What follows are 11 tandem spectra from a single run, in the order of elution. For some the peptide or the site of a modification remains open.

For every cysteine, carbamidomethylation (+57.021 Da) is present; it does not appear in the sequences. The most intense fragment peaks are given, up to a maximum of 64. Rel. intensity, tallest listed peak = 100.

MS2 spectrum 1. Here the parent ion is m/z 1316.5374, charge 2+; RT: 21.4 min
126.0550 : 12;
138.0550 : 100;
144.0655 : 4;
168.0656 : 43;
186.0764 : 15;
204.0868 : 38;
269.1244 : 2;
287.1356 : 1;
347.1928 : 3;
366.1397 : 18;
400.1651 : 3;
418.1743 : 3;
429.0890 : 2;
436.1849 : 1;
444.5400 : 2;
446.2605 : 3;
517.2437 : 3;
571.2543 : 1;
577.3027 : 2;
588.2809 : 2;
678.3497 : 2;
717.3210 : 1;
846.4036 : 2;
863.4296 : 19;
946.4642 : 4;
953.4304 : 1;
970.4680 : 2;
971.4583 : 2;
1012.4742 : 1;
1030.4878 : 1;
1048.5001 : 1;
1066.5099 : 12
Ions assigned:
138.0550	oxonium HexNAc fragment
144.0655	oxonium HexNAc fragment
168.0656	oxonium HexNAc-2H2O
186.0764	oxonium HexNAc-H2O
204.0868	oxonium HexNAc
269.1244	b3-18
287.1356	b3
347.1928	y3
366.1397	oxonium HexHexNAc
400.1651	b4-18
418.1743	b4
446.2605	y4
517.2437	b5
571.2543	b6-17
577.3027	y5
588.2809	b6
678.3497	y6
717.3210	b7
863.4296	Y0
1066.5099	Y1
Matches:
- NATMVAEK, glycosylated (about 1769 Da of glycan, composition uncertain), probability 90%

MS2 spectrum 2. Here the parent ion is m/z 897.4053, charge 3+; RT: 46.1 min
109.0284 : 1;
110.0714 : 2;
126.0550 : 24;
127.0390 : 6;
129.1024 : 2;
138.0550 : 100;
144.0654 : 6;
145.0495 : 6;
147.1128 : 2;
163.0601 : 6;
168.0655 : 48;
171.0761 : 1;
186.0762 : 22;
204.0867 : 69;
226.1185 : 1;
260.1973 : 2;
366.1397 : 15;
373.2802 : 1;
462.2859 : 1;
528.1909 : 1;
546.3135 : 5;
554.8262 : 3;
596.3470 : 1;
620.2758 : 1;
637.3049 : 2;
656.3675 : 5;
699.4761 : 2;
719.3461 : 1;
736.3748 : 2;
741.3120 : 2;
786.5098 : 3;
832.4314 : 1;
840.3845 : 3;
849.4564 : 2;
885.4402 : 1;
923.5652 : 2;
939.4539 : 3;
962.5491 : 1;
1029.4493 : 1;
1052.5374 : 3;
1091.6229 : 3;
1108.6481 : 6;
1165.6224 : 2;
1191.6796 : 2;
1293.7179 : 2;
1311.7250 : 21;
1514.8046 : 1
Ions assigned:
110.0714	immonium H
129.1024	y1-18
138.0550	oxonium HexNAc fragment
144.0654	oxonium HexNAc fragment
147.1128	y1
168.0655	oxonium HexNAc-2H2O
186.0762	oxonium HexNAc-H2O
204.0867	oxonium HexNAc
260.1973	y2
366.1397	oxonium HexHexNAc
373.2802	y3
462.2859	y9(2+)
528.1909	oxonium Hex2HexNAc
554.8262	Y0(2+)
620.2758	b7-17
637.3049	b7
656.3675	Y1(2+)
699.4761	y7
719.3461	b8-17
736.3748	b8
786.5098	y8
832.4314	b9-17
849.4564	b9
923.5652	y9
962.5491	b10
1108.6481	Y0
1311.7250	Y1
1514.8046	Y2
Matches:
- AN(HexNAc3Hex6)HSGAVVLLK, probability 90%

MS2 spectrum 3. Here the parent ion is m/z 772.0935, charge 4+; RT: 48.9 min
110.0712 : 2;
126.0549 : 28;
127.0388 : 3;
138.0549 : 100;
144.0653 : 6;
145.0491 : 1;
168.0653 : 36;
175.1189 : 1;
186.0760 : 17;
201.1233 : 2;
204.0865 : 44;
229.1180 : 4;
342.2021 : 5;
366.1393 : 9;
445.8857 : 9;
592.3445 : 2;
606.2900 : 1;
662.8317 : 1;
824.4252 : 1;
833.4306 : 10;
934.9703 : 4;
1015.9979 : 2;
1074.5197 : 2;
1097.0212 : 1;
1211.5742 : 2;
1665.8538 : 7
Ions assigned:
110.0712	immonium H
138.0549	oxonium HexNAc fragment
144.0653	oxonium HexNAc fragment
168.0653	oxonium HexNAc-2H2O
175.1189	y1
186.0760	oxonium HexNAc-H2O
201.1233	a2
204.0865	oxonium HexNAc
229.1180	b2
342.2021	b3
366.1393	oxonium HexHexNAc
592.3445	b5
833.4306	Y1(2+)
934.9703	Y2(2+)
1015.9979	Y3(2+)
1097.0212	Y4(2+)
1665.8538	Y1
Matches:
- DIILHSTGHN(HexNAc4Hex5)ISR, probability 90%

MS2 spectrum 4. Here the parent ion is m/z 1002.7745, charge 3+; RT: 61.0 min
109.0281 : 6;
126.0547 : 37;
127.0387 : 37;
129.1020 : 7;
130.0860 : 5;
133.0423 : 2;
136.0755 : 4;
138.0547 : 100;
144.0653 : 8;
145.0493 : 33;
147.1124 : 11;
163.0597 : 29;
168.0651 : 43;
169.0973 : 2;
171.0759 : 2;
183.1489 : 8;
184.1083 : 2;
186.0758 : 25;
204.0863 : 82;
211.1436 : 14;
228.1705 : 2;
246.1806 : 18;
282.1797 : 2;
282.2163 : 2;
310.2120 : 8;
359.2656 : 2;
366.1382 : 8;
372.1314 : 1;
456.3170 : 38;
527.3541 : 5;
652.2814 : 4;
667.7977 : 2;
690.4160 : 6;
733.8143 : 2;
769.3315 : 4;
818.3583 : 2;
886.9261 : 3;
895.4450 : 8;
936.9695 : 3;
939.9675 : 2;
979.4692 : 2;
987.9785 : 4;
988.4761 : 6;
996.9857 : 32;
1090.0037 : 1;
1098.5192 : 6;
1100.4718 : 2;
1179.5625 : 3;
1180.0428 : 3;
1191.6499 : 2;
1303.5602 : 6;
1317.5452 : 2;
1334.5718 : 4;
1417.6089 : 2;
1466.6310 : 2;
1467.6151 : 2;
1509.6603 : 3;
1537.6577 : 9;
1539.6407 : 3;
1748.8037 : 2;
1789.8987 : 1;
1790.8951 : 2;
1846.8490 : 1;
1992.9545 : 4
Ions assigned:
129.1020	y1-18
130.0860	y1-17
133.0423	immonium C(cam)
136.0755	immonium Y
138.0547	oxonium HexNAc fragment
144.0653	oxonium HexNAc fragment
147.1124	y1
168.0651	oxonium HexNAc-2H2O
169.0973	int. AP
183.1489	int. PL-28
184.1083	a2
186.0758	oxonium HexNAc-H2O
204.0863	oxonium HexNAc
211.1436	int. PL
228.1705	y2-18
246.1806	y2
282.1797	int. APL
310.2120	int. PLV
359.2656	y3
366.1382	oxonium HexHexNAc
372.1314	b3
456.3170	y4
527.3541	y5
667.7977	b11(2+)
690.4160	y6
895.4450	Y0(2+)
996.9857	Y1(2+)
1098.5192	Y2(2+)
1100.4718	b9
1179.5625	Y3(2+)
1191.6499	y10
1317.5452	b11-17
1334.5718	b11
1789.8987	Y0
1790.8951	Y0+i
1992.9545	Y1
Matches:
- NPCN(HexNAc2Hex5)ITREDYAPLVK, probability 90%

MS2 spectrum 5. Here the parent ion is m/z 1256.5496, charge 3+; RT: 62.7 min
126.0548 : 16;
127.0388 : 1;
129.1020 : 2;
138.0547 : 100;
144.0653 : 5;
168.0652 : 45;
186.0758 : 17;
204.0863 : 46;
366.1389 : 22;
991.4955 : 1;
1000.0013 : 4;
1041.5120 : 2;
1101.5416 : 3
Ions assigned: no ion series assigned
Matches: no reliable match

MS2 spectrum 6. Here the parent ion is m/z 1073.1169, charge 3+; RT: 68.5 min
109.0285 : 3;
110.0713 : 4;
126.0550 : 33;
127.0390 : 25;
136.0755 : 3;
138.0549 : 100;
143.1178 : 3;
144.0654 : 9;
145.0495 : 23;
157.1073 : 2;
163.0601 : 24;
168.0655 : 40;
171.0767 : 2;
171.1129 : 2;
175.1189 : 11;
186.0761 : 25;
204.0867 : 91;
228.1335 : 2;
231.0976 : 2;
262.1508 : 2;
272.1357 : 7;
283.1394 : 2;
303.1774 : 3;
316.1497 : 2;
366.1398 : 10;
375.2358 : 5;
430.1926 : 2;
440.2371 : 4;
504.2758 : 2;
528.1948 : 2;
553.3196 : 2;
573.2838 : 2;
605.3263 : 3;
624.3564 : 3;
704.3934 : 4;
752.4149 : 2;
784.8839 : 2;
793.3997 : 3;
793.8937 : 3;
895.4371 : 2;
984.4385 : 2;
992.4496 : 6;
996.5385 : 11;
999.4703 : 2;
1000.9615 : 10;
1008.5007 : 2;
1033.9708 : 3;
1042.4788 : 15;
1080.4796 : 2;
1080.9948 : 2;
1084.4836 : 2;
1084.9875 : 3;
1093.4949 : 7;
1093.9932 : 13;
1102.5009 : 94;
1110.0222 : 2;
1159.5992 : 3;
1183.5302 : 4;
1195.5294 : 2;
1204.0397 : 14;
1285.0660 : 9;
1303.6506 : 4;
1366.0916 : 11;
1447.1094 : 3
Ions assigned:
136.0755	immonium Y
138.0549	oxonium HexNAc fragment
144.0654	oxonium HexNAc fragment
157.1073	y1-18
168.0655	oxonium HexNAc-2H2O
175.1189	y1
186.0761	oxonium HexNAc-H2O
204.0867	oxonium HexNAc
231.0976	int. TE
262.1508	y2
272.1357	b2
366.1398	oxonium HexHexNAc
375.2358	y3
504.2758	y4
528.1948	oxonium Hex2HexNAc
573.2838	b5
605.3263	y5
704.3934	y6
1000.9615	Y0(2+)
1102.5009	Y1(2+)
1204.0397	Y2(2+)
1285.0660	Y3(2+)
1366.0916	Y4(2+)
1447.1094	Y5(2+)
Matches:
- RDAMVGN(HexNAc2Hex5)YTCEVTELSR, probability 90%

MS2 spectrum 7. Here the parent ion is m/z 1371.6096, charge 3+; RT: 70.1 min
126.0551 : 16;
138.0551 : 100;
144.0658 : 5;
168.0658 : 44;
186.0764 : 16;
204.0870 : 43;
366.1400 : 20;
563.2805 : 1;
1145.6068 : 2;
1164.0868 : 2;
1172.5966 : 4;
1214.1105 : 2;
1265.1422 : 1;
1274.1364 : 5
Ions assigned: no ion series assigned
Matches: no reliable match

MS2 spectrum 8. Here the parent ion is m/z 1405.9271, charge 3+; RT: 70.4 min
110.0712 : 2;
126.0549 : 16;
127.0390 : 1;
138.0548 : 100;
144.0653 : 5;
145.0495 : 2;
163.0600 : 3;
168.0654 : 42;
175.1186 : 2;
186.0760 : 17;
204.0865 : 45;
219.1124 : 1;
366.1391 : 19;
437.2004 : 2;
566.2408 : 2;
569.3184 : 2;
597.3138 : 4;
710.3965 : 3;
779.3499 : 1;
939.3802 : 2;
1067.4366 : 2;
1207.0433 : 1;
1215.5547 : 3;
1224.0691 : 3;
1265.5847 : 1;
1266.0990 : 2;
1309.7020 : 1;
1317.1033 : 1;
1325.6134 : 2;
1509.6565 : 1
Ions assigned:
110.0712	immonium H
138.0548	oxonium HexNAc fragment
144.0653	oxonium HexNAc fragment
168.0654	oxonium HexNAc-2H2O
175.1186	y1
186.0760	oxonium HexNAc-H2O
204.0865	oxonium HexNAc
219.1124	b2
366.1391	oxonium HexHexNAc
437.2004	y3
566.2408	y4
569.3184	a5
597.3138	b5
710.3965	b6
779.3499	y6
939.3802	y7
1067.4366	y8
1224.0691	Y0(2+)
1325.6134	Y1(2+)
1509.6565	y12
Matches:
- FAIQHINNNTNLQCNVEMMR plus an N-glycan near 1769 Da; its composition is open, probability 90%

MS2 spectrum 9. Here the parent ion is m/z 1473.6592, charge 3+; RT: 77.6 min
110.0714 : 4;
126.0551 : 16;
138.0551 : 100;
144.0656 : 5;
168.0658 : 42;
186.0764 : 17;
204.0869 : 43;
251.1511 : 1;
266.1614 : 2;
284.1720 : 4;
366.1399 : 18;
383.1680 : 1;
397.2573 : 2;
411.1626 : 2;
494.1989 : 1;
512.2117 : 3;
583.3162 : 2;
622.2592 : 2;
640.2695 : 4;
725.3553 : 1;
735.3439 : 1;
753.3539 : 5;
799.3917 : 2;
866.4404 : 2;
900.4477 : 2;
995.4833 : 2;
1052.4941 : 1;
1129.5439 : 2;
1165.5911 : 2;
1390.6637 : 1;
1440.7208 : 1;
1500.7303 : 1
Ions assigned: no ion series assigned
Matches: no reliable match

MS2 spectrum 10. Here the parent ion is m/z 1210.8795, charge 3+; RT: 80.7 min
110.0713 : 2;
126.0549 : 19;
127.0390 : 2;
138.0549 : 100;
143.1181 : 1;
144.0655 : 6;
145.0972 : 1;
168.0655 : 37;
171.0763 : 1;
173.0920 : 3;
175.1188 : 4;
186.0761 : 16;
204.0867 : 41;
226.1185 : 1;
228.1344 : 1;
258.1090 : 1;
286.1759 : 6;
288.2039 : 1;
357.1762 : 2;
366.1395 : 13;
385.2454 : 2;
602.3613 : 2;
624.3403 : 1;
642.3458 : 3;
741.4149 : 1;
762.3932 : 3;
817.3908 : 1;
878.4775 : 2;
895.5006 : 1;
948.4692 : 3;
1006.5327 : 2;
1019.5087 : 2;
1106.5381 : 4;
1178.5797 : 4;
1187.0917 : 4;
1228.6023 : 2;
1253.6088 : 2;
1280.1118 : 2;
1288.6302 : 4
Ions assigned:
110.0713	immonium H
138.0549	oxonium HexNAc fragment
144.0655	oxonium HexNAc fragment
145.0972	a2
168.0655	oxonium HexNAc-2H2O
173.0920	b2
175.1188	y1
186.0761	oxonium HexNAc-H2O
204.0867	oxonium HexNAc
228.1344	int. VQ
258.1090	int. QE
286.1759	b3
288.2039	y2
357.1762	int. VQE
366.1395	oxonium HexHexNAc
385.2454	b4
602.3613	y5
624.3403	b6-18
642.3458	b6
741.4149	b7
762.3932	y6
878.4775	b8
948.4692	y7
1006.5327	b9
1019.5087	y8
1106.5381	y9
1187.0917	Y0(2+)
1253.6088	y10
1288.6302	Y1(2+)
Matches:
- TALVQEVHQN(HexNAc3Hex4)FSAWCSQVIR, probability 90%

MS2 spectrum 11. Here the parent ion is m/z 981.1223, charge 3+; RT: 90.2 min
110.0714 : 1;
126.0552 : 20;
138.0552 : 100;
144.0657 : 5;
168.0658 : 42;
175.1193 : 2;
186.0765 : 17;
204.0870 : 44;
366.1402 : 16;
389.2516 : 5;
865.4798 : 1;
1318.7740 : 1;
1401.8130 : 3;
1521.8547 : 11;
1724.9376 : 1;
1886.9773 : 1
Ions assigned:
138.0552	oxonium HexNAc fragment
144.0657	oxonium HexNAc fragment
168.0658	oxonium HexNAc-2H2O
175.1193	y1
186.0765	oxonium HexNAc-H2O
204.0870	oxonium HexNAc
366.1402	oxonium HexHexNAc
389.2516	y3
865.4798	y7
1318.7740	Y0
1521.8547	Y1
1724.9376	Y2
1886.9773	Y3
Matches:
- LIN(HexNAc4Hex5)LTFLDLTR, probability 90%

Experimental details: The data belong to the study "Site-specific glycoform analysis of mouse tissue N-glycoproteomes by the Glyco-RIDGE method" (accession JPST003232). The specimen is from Mus musculus. Conditions of this sample: material: spleen. Digestion of the proteins employed trypsin. Data were collected on LTQ Orbitrap Velos.